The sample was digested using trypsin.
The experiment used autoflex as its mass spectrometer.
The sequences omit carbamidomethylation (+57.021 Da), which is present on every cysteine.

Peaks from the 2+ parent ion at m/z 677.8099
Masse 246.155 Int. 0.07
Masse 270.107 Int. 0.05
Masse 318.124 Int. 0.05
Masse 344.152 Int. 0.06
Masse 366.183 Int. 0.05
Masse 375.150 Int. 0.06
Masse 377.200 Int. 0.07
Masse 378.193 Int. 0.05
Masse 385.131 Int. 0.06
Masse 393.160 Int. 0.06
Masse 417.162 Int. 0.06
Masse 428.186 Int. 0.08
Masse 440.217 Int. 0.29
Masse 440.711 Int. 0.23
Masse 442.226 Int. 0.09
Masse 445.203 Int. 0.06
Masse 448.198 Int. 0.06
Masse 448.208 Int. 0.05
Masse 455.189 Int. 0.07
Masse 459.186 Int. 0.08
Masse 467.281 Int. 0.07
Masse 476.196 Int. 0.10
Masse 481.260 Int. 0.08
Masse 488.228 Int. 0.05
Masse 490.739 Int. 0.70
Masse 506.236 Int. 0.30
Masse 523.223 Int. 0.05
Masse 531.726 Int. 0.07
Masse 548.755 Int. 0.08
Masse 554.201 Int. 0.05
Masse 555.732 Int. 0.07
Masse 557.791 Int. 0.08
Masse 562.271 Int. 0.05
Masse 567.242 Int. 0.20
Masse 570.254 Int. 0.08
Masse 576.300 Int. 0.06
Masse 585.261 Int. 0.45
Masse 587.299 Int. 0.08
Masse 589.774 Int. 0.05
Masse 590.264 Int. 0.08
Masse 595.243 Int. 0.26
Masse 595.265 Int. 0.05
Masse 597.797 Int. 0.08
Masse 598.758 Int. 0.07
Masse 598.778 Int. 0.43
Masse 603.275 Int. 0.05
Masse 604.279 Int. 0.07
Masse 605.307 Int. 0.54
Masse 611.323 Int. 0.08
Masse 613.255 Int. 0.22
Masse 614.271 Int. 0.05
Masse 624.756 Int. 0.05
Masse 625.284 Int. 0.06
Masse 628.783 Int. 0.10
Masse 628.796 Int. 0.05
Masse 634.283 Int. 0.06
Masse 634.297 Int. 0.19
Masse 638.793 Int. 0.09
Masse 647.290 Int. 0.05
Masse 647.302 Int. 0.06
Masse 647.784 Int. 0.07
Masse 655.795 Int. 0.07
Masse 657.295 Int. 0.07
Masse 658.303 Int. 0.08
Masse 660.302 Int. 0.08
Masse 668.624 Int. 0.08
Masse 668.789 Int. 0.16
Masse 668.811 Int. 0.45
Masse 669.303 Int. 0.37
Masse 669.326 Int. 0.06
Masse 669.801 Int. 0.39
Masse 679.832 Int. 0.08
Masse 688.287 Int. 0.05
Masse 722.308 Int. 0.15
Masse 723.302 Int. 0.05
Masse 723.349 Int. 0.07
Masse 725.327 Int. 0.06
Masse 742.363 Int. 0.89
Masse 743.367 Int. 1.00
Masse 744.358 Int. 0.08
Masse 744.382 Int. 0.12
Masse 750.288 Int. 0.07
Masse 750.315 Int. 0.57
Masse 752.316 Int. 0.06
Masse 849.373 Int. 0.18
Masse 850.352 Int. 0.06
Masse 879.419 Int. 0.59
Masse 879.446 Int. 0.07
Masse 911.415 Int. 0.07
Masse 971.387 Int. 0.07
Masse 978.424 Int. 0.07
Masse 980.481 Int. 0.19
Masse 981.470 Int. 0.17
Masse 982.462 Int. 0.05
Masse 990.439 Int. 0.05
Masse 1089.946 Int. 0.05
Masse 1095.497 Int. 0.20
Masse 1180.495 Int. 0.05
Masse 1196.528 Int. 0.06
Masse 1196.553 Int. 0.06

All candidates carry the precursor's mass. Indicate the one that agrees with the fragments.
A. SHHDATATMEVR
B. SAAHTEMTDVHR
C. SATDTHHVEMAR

C - SATDTHHVEMAR. Matched ions (b and y): 2 for A, 4 for B and 20 for C.

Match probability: 99%
Assignments: 246.155 [y2], 375.150 [b4], 377.200 [y3], 440.217 [y7 2+], 455.189 [internal-TDTH], 476.196 [b5], 488.228 [y4-H2O], 490.739 [y8 2+], 506.236 [y4], 585.261 [a6], 587.299 [y5-H2O], 589.774 [y10-H2O 2+], 590.264 [y10-NH3 2+], 595.243 [b6-H2O], 598.778 [y10 2+], 605.307 [y5], 613.255 [b6], 625.284 [y11-H2O 2+], 634.297 [y11 2+], 668.811 [precursor-H2O 2+], 669.303 [precursor-NH3 2+], 669.801 [precursor-NH3 2+ isotope], 725.327 [y6-NH3], 742.363 [y6], 750.315 [b7], 849.373 [b8], 879.419 [y7], 978.424 [b9], 980.481 [y8], 1095.497 [y9], 1180.495 [b11], 1196.553 [y10]